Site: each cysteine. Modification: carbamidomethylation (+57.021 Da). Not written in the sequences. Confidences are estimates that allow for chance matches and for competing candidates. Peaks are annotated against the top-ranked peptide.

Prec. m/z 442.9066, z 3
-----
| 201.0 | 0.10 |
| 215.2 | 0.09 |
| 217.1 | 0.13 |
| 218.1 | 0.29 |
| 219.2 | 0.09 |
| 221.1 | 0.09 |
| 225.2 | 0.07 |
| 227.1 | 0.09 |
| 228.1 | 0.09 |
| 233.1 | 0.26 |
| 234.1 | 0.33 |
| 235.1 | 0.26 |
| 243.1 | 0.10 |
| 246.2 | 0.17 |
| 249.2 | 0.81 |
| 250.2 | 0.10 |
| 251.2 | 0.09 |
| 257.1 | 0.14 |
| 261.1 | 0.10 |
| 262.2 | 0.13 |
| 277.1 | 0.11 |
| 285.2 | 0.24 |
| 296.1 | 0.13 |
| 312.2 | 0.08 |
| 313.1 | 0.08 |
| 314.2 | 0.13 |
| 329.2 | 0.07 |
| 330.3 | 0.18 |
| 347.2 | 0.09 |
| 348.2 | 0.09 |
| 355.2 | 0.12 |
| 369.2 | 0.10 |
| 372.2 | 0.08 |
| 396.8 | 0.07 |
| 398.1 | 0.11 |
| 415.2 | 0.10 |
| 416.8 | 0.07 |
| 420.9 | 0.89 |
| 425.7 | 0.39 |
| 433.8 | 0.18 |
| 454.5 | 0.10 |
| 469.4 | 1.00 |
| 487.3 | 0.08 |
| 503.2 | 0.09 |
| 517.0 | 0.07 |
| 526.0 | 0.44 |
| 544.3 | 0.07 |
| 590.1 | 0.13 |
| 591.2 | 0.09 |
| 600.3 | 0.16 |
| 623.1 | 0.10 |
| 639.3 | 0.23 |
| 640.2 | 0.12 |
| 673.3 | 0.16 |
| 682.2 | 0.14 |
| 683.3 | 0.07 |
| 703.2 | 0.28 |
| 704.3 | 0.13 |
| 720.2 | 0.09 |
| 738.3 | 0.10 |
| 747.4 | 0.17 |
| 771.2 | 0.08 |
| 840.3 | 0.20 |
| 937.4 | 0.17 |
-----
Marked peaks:
m/z 201.0: y2-17
m/z 218.1: y2
m/z 249.2: a2
m/z 277.1: b2
m/z 329.2: y3-18
m/z 347.2: y3
m/z 369.2: b6^2
m/z 372.2: b3-18
m/z 420.9: y7^2
m/z 469.4: y8^2
m/z 487.3: b4
m/z 526.0: y9^2
m/z 590.1: y5
m/z 703.2: y6
m/z 704.3: y6 iso1
m/z 840.3: y7
m/z 937.4: y8
Peptide call: YILPHLNEEAK
How sure: 0.99
Modifications: none | Monoisotopic mass: 1325.6980 Da | Share of listed intensity explained: 45% | Backbone bonds with an ion: 7 of 10 | Precursor neutral mass: 1325.698 Da

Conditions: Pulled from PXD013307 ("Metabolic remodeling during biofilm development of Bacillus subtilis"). The sample is from Bacillus subtilis subsp. subtilis NCIB 3610 = ATCC 6051 = DSM 10. Sample details: strain: NCIB 3610; material: pellicle biofilm cells; time: 32 h. The peptides come from proteins digested with trypsin. For these spectra the fragmentation method was HCD. Fragment m/z values are accurate only to about 0.5.